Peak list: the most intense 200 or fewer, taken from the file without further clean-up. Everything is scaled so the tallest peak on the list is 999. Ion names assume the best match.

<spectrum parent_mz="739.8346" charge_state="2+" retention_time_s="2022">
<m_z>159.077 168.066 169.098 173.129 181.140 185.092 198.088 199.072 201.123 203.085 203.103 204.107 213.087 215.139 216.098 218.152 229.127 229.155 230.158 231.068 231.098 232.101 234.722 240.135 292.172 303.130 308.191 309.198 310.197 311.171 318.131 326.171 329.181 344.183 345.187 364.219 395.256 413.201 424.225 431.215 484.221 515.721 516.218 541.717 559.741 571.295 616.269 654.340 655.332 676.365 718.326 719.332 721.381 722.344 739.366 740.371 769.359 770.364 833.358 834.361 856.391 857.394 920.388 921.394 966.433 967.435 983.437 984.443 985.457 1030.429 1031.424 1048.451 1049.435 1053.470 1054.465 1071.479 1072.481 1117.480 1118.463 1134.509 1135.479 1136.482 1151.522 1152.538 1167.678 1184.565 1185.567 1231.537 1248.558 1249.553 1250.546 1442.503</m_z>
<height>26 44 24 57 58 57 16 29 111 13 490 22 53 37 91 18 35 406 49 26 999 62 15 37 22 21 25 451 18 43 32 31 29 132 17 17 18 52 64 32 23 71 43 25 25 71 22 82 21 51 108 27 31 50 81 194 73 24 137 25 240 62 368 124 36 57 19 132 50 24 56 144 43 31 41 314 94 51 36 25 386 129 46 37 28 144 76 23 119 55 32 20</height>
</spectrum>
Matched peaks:
| m/z | ion |
|---|---|
| 181.140 | y1 +R(+6) |
| 309.198 | y2 +Q |
| 424.225 | y3 +D |
| 571.295 | y4 +F |
| 718.326 | y5 +M(ox) |
| 833.358 | y6 +D |
| 920.388 | y7 +S |
| 1048.451 | y8 +Q |
| 1135.479 | y9 +S |
| 1248.558 | y10 +L |
| 231.098 | b2 +TE |
| 344.183 | b3 +L |
| 431.215 | b4 +S |
| 292.172 | y2-NH3 |
| 769.359 | y6-CH4SO |
| 856.391 | y7-CH4SO |
| 984.443 | y8-CH4SO |
| 1030.429 | y8-H2O |
| 1031.424 | y8-NH3 |
| 515.721 | y8-H2O²⁺ |
| 1071.479 | y9-CH4SO |
| 1117.480 | y9-H2O |
| 1118.463 | y9-NH3 |
| 1184.565 | y10-CH4SO |
| 1231.537 | y10-NH3 |
| 616.269 | y10-NH3²⁺ |
| 213.087 | b2-H2O |
| 326.171 | b3-H2O |
| 413.201 | b4-H2O |
| 203.103 | a2 |
| 173.129 | internal LS-CO |
| 198.088 | internal SQ-H2O |
| 201.123 | internal LS |
| 216.098 | internal SQ |
| 303.130 | internal SQS |
| 311.171 | internal LSQ-H2O |
| 329.181 | internal LSQ |
| 204.107 | a2 iso1 |
| 232.101 | b2 iso1 |
| 345.187 | b3 iso1 |
| 516.218 | y8-H2O²⁺ iso1 |
| 719.332 | y5 iso1 |
| 770.364 | y6-CH4SO iso1 |
| 834.361 | y6 iso1 |
| 857.394 | y7-CH4SO iso1 |
| 921.394 | y7 iso1 |
| 1072.481 | y9-CH4SO iso1 |
| 1136.482 | y9 iso1 |
| 1185.567 | y10-CH4SO iso1 |
| 1249.553 | y10 iso1 |
| 1250.546 | y10 iso2 |
Hits:
1) TELSQSDM(ox)FDQR(+6) (firm)
Molecular formula: C53[13C]6H93N17O25S | Calculated monoisotopic mass: 1477.6451 Da | Precursor mass error: +6.5 ppm | Backbone bonds with an ion: 10 of 11 | Protein's organism: Homo sapiens

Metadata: The sample under study is from Homo sapiens. Conditions of this sample: strain: HAP1; material: cells; dose: 5 µM; time: 4 hours; extract: diGly (ubiquitin remnant) peptide enrichment. The proteins were cleaved with trypsin. Fragment spectra were generated by HCD and measured on Q Exactive Plus.